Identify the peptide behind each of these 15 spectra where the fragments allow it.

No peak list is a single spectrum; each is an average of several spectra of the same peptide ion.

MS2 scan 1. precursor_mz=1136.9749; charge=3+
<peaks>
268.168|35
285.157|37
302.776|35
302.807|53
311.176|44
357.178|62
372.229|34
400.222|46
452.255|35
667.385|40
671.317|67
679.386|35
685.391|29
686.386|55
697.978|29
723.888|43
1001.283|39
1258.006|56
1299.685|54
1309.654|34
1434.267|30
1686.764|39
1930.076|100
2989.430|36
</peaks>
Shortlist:
#1 LGSAALTATGPVLN(+0.98)VLPLGIHIAAQETLPELATR, 60%
Peak labels: 1930.076 y18 | 686.386 y6 | 1299.685 y12 | 400.222 b5 | 311.176 b4-H2O | 667.385 b8-H2O | 268.168 int(PLG) | 372.229 a5 | 685.391 b8

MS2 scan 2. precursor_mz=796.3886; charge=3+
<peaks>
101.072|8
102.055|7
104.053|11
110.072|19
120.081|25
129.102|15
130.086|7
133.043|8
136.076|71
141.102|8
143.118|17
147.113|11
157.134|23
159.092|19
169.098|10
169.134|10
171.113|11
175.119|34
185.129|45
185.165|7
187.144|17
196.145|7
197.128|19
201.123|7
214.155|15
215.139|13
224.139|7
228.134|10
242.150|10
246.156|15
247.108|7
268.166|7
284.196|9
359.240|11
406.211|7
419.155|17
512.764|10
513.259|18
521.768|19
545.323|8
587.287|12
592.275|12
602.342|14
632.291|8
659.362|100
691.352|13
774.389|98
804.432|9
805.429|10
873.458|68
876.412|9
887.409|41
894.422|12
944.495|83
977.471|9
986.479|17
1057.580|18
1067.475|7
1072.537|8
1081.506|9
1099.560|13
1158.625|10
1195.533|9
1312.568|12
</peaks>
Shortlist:
#1 LASSASDYVN(+0.98)GYTIAVDGGWLAR, 99%
Matched intensity: 62% | Bonds covered: 14 of 22 | From protein: 2-dehydro-3-deoxy-D-gluconate 5-dehydrogenase (kduD, P37769) | Residues the ladder does not order: L1-A2, S3-D7, Y8-V9, N10-Y12
Peak labels: 659.362 y6 | 774.389 y7 | 944.495 y9 | 136.076 imm. Y | 873.458 y8 | 185.129 b2 | 175.119 y1 | 157.134 a2 | 159.092 imm. W | 197.128 int(TI-H2O) | 1057.580 y10 | 187.144 int(TI-CO) | 143.118 int(AV-CO) | 246.156 y2 | 602.342 y5 | 215.139 int(TI) | 894.422 b9 | 1312.568 b13-H2O | 171.113 int(AV) | 359.240 y3 | 1158.625 y11 | 876.412 b9-H2O | 284.196 int(IAV) | 632.291 b7 | 545.323 y4

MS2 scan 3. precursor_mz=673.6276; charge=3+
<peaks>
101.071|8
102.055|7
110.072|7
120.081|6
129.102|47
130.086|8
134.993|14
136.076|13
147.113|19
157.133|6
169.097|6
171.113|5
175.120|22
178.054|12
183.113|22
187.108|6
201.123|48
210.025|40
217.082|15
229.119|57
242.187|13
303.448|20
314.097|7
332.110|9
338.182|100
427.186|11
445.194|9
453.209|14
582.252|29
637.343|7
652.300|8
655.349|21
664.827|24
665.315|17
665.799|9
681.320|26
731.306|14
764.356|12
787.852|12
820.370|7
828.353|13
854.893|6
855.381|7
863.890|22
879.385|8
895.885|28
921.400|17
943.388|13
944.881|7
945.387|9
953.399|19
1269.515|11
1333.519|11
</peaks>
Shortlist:
#1 LDSELKN(+0.98)M(+15.99)QDM(+15.99)VEDYR, 99%
Matched intensity: 65% | Bonds covered: 12 of 15 | Residues the ladder does not order: S3-E4, N7-Q9
Peak labels: 338.182 y2 | 229.119 b2 | 201.123 a2 | 582.252 y4 | 895.885 y14(2+) | 681.320 y5 | 175.120 y1 | 863.890 y14-CH4SO(2+) | 953.399 y15(2+) | 921.400 y15-CH4SO(2+) | 217.082 int(SE) | 731.306 y11(2+) | 453.209 y3 | 828.353 y6 | 136.076 imm. Y | 943.388 y7 | 242.187 int(LK) | 787.852 y12(2+) | 764.356 y6-CH4SO | 427.186 b4-H2O | 1269.515 y10-CH4SO | 1333.519 y10 | 945.387 y15-NH3(2+) M+1 | 332.110 int(DSE) | 445.194 b4 | 879.385 y7-CH4SO | 101.071 imm. Q | 652.300 p-CH4SO(3+) | 102.055 imm. E | 944.881 y15-NH3(2+) | 314.097 int(DSE-H2O)

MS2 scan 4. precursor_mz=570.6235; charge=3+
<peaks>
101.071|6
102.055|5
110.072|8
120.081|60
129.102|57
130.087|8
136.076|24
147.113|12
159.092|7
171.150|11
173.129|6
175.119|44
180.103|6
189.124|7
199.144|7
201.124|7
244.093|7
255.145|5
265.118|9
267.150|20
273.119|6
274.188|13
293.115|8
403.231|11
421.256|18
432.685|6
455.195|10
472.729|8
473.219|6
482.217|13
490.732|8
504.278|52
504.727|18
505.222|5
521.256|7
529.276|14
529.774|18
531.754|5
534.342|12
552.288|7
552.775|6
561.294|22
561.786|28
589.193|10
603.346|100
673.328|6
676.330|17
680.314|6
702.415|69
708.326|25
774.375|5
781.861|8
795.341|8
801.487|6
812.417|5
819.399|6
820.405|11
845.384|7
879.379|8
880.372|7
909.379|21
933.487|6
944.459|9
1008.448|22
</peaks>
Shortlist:
#1 KLGM(+15.99)SM(+15.99)DNVVVTLDR, 99%
Matched intensity: 43% | Bonds covered: 8 of 14 | From protein: Beta-ketoacyl-[acyl-carrier-protein] synthase III (fabH, P0A6R0) | Residues the ladder does not order: K1-M6, L13-D14
Peak labels: 603.346 y5 | 702.415 y6 | 504.278 y4 | 175.119 y1 | 1008.448 b9 | 909.379 b8 | 504.727 b9(2+) | 403.231 y3 | 171.150 int(VV-CO) | 455.195 b8(2+) | 944.459 b9-CH4SO | 795.341 b7 | 201.124 int(VT) | 845.384 b8-CH4SO | 199.144 int(VV) | 801.487 y7 | 173.129 int(VT-CO) | 680.314 b6 | 273.119 y2-NH3 | 505.222 b9(2+) M+1

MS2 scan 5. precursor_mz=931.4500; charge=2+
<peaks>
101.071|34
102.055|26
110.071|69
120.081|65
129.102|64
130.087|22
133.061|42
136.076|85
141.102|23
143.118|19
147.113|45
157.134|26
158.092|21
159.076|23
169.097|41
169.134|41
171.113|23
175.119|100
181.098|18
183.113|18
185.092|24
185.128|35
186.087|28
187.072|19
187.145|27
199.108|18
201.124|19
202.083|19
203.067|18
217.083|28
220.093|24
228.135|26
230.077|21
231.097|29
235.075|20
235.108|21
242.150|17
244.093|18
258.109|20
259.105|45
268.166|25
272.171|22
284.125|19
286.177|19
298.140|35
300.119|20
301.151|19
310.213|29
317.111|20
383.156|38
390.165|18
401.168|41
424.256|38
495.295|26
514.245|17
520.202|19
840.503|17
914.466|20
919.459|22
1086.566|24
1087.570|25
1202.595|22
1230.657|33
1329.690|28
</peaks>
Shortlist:
#1 LATEFSGNVPVLNAGDGSN, 90%
Matched intensity: 20% | Bonds covered: 6 of 18 | From protein: Aspartate carbamoyltransferase catalytic subunit (pyrB, P0A786) | Residues the ladder does not order: L1-A2, E4-V9, P10-N13, A14-G17
Peak labels: 120.081 imm. F | 259.105 y3-H2O | 133.061 y1 | 185.128 b2 | 102.055 imm. E | 157.134 a2 | 268.166 b3-H2O | 220.093 y2 | 919.459 b9 | 520.202 y6 | 202.083 y2-H2O | 286.177 b3 | 203.067 y2-NH3

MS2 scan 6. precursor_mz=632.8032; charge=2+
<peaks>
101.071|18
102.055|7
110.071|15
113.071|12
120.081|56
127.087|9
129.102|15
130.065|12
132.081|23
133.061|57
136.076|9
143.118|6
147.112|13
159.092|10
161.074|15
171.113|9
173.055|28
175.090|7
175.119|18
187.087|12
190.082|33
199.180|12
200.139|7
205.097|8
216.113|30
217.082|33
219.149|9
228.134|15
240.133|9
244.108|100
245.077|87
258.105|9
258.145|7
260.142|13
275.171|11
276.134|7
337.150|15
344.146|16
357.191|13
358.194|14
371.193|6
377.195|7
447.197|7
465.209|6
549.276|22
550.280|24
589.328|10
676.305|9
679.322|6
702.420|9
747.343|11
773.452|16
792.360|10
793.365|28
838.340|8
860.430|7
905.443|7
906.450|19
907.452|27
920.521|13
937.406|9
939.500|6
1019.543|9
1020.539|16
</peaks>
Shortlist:
#1 LGEAMQAVQFGN, 99%
Matched intensity: 23% | Bonds covered: 6 of 11 | From protein: Lactaldehyde dehydrogenase (aldA, P25553) | Residues the ladder does not order: L1-G2, E3-A4, M5-V8
Peak labels: 133.061 y1 | 120.081 imm. F | 190.082 y2 | 173.055 y2-NH3 | 101.071 imm. Q | 337.150 y3 | 171.113 b2 | 447.197 y4-H2O | 102.055 imm. E | 143.118 a2 | 371.193 b4 | 465.209 y4

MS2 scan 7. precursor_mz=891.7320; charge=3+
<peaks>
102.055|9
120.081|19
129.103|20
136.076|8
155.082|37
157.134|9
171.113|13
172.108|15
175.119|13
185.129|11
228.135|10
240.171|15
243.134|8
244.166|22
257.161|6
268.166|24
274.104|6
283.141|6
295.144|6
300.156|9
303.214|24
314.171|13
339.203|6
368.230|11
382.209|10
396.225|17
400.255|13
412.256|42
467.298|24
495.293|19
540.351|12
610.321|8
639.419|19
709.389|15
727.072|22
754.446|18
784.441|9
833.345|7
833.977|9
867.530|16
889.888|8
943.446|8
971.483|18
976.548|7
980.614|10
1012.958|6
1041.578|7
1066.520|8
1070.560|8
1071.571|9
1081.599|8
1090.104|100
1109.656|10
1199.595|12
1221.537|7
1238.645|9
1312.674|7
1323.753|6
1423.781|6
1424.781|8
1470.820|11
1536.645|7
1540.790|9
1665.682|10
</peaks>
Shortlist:
#1 LGESDFFVIEADEYDC(+57.02)AFFDKR, 90%
Matched intensity: 17% | Bonds covered: 10 of 21 | From protein: UDP-N-acetylmuramate--L-alanyl-gamma-D-glutamyl-meso-2,6-diaminoheptandioate ligase (mpl, P37773) | Residues the ladder does not order: L1-G2, S4-F6, F7-V8, A11-E13, Y14-D15, C16-D20
Peak labels: 303.214 y2 | 120.081 imm. F | 171.113 b2 | 175.119 y1 | 1665.682 y13 | 102.055 imm. E | 300.156 b3 | 136.076 imm. Y | 943.446 y7 | 889.888 y14(2+) | 833.345 y13(2+) | 1221.537 y9 | 1536.645 y12 | 1012.958 y16(2+)

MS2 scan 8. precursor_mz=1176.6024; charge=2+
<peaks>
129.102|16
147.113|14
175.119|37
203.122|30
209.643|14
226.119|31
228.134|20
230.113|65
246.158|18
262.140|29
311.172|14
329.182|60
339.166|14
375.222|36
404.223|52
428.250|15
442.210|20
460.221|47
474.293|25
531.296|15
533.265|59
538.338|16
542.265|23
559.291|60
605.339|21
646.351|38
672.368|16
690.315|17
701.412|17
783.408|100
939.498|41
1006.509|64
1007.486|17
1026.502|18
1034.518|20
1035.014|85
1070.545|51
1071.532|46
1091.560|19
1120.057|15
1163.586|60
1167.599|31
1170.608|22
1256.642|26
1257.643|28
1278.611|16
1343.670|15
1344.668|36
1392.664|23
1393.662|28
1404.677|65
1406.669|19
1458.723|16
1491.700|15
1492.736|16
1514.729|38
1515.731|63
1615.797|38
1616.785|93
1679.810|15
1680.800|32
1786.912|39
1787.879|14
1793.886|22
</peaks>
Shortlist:
#1 LGIGPQGLTGN(+0.98)SSVMGVHIESAAR, 99%
Matched intensity: 55% | Bonds covered: 18 of 23 | From protein: L(+)-tartrate dehydratase subunit alpha (ttdA, P05847) | Residues the ladder does not order: P5-Q6, G7-L8, S13-V14, G16-V17, S21-A22
Peak labels: 783.408 y7 | 1616.785 y16 | 1035.014 y21(2+) | 230.113 int(SAA) | 1006.509 y20(2+) | 1515.731 y15 | 329.182 int(GLTG) | 533.265 y5 | 404.223 y4 | 1070.545 y10 | 1071.532 y10 M+1 | 939.498 y9 | 1786.912 y18 | 646.351 y6 | 175.119 y1 | 226.119 int(PQ) | 1167.599 p-H2O(2+) | 1257.643 y12 M+1 | 1256.642 y12 | 605.339 b7-H2O | 228.134 int(GIG) | 1091.560 y22(2+) | 246.158 y2 | 1026.502 y21-NH3(2+) | 1458.723 y14 | 1120.057 y23(2+) | 1343.670 y13

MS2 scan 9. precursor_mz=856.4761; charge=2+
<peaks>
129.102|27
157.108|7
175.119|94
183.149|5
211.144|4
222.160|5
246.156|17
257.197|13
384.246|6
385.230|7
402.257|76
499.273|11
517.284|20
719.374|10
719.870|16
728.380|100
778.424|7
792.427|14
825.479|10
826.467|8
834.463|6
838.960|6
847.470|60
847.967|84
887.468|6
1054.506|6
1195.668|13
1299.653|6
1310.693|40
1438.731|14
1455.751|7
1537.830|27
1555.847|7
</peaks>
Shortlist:
#1 KKPLTQEQLEDARR, 90%
Matched intensity: 87% | Bonds covered: 6 of 13 | Residues the ladder does not order: P3-E7, Q8-E10, A12-R13
Peak labels: 728.380 y12(2+) | 175.119 y1 | 847.967 p-NH3(2+) | 402.257 y3 | 847.470 p-H2O(2+) | 1310.693 b11 | 1537.830 b13 | 517.284 y4 | 719.870 y12-NH3(2+) | 1438.731 y12-NH3 | 792.427 y13(2+) | 1195.668 b10 | 257.197 b2 | 499.273 y4-H2O | 719.374 y12-H2O(2+) | 825.479 b7 | 1455.751 y12 | 385.230 y3-NH3 | 157.108 y1-H2O | 887.468 y7 | 384.246 y3-H2O | 183.149 int(PL-CO) | 211.144 int(PL)

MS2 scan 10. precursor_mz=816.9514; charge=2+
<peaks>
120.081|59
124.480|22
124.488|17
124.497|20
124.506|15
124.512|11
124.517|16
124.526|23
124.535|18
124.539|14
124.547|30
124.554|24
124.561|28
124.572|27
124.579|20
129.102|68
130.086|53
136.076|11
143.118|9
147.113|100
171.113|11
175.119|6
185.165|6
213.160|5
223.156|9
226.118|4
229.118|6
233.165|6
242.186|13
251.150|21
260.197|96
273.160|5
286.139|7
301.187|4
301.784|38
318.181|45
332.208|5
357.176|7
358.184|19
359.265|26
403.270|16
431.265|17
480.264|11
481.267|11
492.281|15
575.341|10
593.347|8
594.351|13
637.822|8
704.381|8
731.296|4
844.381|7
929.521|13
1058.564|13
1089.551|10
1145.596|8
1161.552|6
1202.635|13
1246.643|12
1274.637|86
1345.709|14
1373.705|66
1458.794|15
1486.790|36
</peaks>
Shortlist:
#1 LGFIINRDESEVLK, 99%
Matched intensity: 63% | Bonds covered: 10 of 13 | From protein: Putative transposon gamma-delta 80.3 kDa protein (tnpX, Q00042) | Residues the ladder does not order: L1-G2, N6-D8
Peak labels: 147.113 y1 | 260.197 y2 | 1274.637 b11 | 129.102 y1-H2O | 1373.705 b12 | 120.081 imm. F | 130.086 y1-NH3 | 318.181 b3 | 1486.790 b13 | 359.265 y3 | 431.265 b4 | 403.270 a4 | 1458.794 a13 | 1345.709 a12 | 1058.564 b9 | 1202.635 y10 | 929.521 b8 | 242.186 y2-H2O | 1246.643 a11 | 171.113 b2 | 1089.551 y9 | 575.341 y5 | 143.118 a2 | 637.822 b11(2+) | 1145.596 b10 | 704.381 y6 | 185.165 int(VL-CO) | 229.118 int(EV) | 213.160 int(VL)

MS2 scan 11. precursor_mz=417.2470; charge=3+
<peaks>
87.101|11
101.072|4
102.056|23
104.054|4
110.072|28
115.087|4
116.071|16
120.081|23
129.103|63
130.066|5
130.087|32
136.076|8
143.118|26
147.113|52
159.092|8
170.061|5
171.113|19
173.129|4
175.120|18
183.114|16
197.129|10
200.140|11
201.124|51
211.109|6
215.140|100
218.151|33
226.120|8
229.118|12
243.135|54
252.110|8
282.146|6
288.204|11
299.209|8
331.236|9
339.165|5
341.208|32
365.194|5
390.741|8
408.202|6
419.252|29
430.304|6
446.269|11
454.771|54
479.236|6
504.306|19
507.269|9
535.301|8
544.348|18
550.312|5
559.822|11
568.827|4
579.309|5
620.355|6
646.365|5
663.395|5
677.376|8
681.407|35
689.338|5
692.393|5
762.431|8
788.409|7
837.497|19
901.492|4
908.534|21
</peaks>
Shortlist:
#1 LEVAGVHNVLAK, 99%
Matched intensity: 75% | Bonds covered: 11 of 11 | From protein: Small ribosomal subunit protein uS5 (rpsE, P0A7W1) | Residues the ladder does not order: none
Peak labels: 215.140 a2 | 129.103 y1-H2O | 243.135 b2 | 454.771 y9(2+) | 147.113 y1 | 201.124 y2-NH3 | 681.407 y6 | 218.151 y2 | 130.087 y1-NH3 | 341.208 y6(2+) | 419.252 y8(2+) | 110.072 imm. H | 143.118 int(VA-CO) | 102.056 imm. E | 908.534 y9 | 837.497 y8 | 171.113 int(VA) | 504.306 y10(2+) | 544.348 y5 | 229.118 int(EV) | 200.140 y2-H2O | 559.822 y11-H2O(2+) | 331.236 y3 | 252.110 int(HN) | 390.741 y7(2+) | 430.304 y4 | 408.202 int(GVHN) | 211.109 int(EV-H2O) | 365.194 int(AGVH) | 568.827 y11(2+) | 901.492 b9-H2O

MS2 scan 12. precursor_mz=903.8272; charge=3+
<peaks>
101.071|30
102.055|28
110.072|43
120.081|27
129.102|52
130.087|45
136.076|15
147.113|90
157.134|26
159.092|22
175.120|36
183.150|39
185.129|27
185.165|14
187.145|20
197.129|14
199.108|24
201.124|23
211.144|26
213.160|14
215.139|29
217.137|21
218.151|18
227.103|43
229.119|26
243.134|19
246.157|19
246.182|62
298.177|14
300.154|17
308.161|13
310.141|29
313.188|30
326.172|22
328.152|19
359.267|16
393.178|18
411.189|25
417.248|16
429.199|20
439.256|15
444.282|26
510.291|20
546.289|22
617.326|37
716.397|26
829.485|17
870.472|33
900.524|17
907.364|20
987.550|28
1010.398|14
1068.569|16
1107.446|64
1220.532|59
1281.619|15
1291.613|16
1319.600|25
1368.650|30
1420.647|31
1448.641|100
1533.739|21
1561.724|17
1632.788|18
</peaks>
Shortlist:
#1 LAQLNATQVEIPETTLSALVAEQAAK, 90%
Matched intensity: 36% | Bonds covered: 12 of 25 | From protein: Enterobactin synthase component F (entF, P11454) | Residues the ladder does not order: L1-A2, L4-E10, I11-L16, Q23-A24
Peak labels: 147.113 y1 | 129.102 y1-H2O | 130.087 y1-NH3 | 617.326 y6 | 101.071 imm. Q | 313.188 b3 | 310.141 int(PET-H2O) | 987.550 y10 | 102.055 imm. E | 185.129 b2 | 157.134 a2 | 716.397 y7 | 201.124 y2-NH3 | 546.289 y5 | 429.199 int(PETT) | 328.152 int(PET) | 218.151 y2 | 300.154 int(VAE) | 829.485 y8 | 900.524 y9 | 1068.569 b10 | 417.248 y4 | 439.256 int(VEIP)

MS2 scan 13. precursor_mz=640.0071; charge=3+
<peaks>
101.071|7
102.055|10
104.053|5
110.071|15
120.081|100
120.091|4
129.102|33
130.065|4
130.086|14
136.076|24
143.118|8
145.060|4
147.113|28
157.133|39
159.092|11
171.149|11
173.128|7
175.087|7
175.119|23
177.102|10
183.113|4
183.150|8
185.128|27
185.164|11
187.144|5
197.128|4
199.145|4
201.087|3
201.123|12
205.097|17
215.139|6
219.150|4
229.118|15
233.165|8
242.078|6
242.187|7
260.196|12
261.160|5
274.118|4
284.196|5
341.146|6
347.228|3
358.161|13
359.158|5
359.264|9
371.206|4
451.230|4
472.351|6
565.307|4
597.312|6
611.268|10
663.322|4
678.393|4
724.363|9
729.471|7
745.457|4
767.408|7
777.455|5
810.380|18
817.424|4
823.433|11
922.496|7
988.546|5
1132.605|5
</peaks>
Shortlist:
#1 LAVQN(+0.98)EWEGLVIYGAVR, 90%
Matched intensity: 23% | Bonds covered: 6 of 16 | From protein: Regulator of ribonuclease activity A (rraA, P0A8R0) | Residues the ladder does not order: L1-A2, Q4-L10, Y13-V16
Peak labels: 157.133 a2 | 185.128 b2 | 136.076 imm. Y | 175.119 y1 | 159.092 imm. W | 102.055 imm. E | 101.071 imm. Q | 777.455 y7 | 284.196 b3 | 678.393 y6 | 565.307 y5

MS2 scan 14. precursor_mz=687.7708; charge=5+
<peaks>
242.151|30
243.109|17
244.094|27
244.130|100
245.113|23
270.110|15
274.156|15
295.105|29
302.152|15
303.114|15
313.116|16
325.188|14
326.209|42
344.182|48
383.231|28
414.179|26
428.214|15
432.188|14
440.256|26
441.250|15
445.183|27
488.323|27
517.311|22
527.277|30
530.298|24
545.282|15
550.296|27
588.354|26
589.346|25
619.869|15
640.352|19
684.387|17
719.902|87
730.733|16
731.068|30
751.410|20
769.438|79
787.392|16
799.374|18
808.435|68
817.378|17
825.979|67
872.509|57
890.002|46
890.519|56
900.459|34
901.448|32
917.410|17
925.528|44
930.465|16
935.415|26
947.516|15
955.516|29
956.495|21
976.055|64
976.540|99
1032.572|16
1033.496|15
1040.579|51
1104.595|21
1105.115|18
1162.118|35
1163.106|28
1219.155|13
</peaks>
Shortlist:
#1 LGAMATINQVIDQETAQLVAEEMGHKVILRR, 90%
Matched intensity: 34% | Bonds covered: 14 of 30 | From protein: Translation initiation factor IF-2 (infB, P0A705) | Residues the ladder does not order: L1-A3, M4-T6, I7-Q9, V10-I11, E22-R31
Peak labels: 719.902 y12(2+) | 769.438 y13(2+) | 825.979 y14(2+) | 976.055 y17(2+) | 1040.579 y18(2+) | 890.002 y15(2+) | 925.528 y16(2+) | 1162.118 y20(2+) | 900.459 b9 | 901.448 b9 M+1 | 242.151 b3 | 1104.595 y19(2+) | 640.352 b7-H2O | 1105.115 y19(2+) M+1 | 684.387 y11(2+) | 619.869 y10(2+) | 545.282 b6

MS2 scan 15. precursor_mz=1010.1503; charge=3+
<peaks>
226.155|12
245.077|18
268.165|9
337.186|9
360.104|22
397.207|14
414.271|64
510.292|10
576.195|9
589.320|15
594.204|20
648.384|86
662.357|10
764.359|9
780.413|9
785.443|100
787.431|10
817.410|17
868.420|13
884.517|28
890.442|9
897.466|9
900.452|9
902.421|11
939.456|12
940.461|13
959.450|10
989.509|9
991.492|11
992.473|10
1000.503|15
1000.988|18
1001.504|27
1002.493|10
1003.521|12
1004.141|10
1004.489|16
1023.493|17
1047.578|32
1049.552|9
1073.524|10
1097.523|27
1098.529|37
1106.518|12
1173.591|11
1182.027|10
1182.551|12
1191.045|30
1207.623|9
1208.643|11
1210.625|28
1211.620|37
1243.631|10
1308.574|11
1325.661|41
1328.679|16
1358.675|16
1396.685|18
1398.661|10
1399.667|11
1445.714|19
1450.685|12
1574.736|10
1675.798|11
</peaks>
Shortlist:
#1 KPESIFDYRFEDFEIEGYDPHPGIK, 90%
Matched intensity: 32% | Bonds covered: 8 of 24 | From protein: Thymidylate synthase (thyA, P0A884) | Residues the ladder does not order: E3-D7, Y8-D12, F13-E14, I15-E16, G17-D19, P20-H21, P22-K25
Peak labels: 648.384 y6 | 414.271 y4 | 1191.045 b19(2+) | 1097.523 y18-H2O(2+) | 1023.493 b16(2+) | 817.410 b7 | 1004.489 p-NH3(3+) | 1450.685 y24(2+) | 226.155 b2 | 1106.518 y18(2+) | 1208.643 y11-H2O M+1 | 902.421 b14(2+) | 1004.141 p-H2O(3+) | 1182.027 b19-H2O(2+) | 268.165 int(PGI) | 764.359 b12(2+) | 337.186 b3-H2O | 1207.623 y11-H2O

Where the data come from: The analysed material came from Escherichia coli. How were the ions fragmented? By HCD.